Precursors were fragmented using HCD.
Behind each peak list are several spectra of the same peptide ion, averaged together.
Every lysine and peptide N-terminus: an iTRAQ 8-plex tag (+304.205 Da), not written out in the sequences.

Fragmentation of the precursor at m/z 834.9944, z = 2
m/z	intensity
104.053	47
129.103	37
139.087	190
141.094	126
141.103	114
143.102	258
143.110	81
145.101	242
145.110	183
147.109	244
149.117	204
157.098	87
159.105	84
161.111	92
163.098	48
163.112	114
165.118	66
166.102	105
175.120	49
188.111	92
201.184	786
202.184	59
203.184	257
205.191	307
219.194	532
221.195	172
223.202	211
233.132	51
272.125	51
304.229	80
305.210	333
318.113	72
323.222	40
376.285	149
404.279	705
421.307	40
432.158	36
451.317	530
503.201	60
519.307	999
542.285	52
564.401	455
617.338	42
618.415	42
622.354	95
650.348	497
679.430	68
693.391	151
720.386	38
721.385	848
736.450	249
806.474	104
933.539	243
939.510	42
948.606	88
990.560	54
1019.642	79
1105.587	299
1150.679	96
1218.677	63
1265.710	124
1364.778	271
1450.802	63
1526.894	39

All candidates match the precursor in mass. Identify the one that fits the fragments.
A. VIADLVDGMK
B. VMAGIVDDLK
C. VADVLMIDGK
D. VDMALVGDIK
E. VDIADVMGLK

Answer: D, VDMALVGDIK. Count the b and y ions that match: 4 for A, 8 for B, 6 for C, 16 for D and 8 for E.

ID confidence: 99%
Labelled peaks: imm. M = 104.053, int. VG-CO = 129.103, int. VG = 157.098, int. VGD = 272.125, whole tag = 305.210, int. DMA = 318.113, a1 = 376.285, b1 = 404.279, y1 = 451.317, b2 = 519.307, y2 = 564.401, a3 = 622.354, b3 = 650.348, y3 = 679.430, a4 = 693.391, b4 = 721.385, y4 = 736.450, b6 = 933.539, y6 = 948.606, b7 = 990.560, y7 = 1019.642, b8 = 1105.587, y8 = 1150.679, b9 = 1218.677, y9 = 1265.710